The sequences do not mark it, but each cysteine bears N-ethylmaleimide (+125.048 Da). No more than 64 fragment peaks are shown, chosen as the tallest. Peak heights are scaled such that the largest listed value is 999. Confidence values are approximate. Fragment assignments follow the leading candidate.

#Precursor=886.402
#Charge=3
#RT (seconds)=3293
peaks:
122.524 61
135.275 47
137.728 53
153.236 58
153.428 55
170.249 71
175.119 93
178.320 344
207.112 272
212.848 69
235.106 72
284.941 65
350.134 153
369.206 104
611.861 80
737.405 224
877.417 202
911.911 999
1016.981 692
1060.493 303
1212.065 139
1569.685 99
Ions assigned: 175.119: y1 +R, 737.405: y7, 369.206: y7^2+, 1569.685: y14, 911.911: y17^2+ +PGV, 1016.981: y19^2+ +PL, 1060.493: y20^2+ +S, 235.106: b2 +SF, 350.134: b3 +D, 207.112: a2
ID: SFDSTSPLPGVQEEDDSEPAGSLHR
ID confidence: 90%
Cleavages seen: 8 of 24
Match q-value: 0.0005

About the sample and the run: Organisms in this study: Yarrowia lipolytica and Rhodotorula toruloides. The sample: strain: IFO0880; material: cells; method: label-free data-dependent acquisition, Orbitrap Fusion Lumos. Proteins were digested with trypsin. Fragmentation technique: HCD.